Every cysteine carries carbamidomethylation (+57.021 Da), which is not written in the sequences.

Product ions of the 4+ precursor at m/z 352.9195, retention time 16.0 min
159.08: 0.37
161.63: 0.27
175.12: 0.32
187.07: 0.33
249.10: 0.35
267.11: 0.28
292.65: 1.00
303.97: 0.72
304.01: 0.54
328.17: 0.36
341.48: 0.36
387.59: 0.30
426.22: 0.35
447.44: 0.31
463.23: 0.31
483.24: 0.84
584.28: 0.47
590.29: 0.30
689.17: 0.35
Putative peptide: EHLTSDAATGNHR
Conf.: high, 99%
Modified residues: none | Molecular formula: C56H89N21O22 | Error: -0.1 ppm | From protein: Uveal autoantigen with coiled-coil domains and ankyrin repeats protein (UACA, Q8HYY4) | Protein's organism: Bos taurus | Observed mass: 1407.649 Da
Annotation: y1 = 175.12 | y3 = 426.22 | y4 = 483.24 | y5^2 = 292.65 | y6^2 = 328.17 | b2 = 267.11 | b2-H2O = 249.10 | b4-H2O = 463.23 | internal TG = 159.08 | internal DA = 187.07

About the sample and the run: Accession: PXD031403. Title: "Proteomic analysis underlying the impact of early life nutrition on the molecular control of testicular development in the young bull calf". Material from Bos taurus was analysed. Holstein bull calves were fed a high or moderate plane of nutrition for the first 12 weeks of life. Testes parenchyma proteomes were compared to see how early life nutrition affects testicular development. Experimental condition: material: testes parenchyma. Proteins were cut into peptides with trypsin. The measurements used Q Exactive as the mass spectrometer and HCD for fragmentation.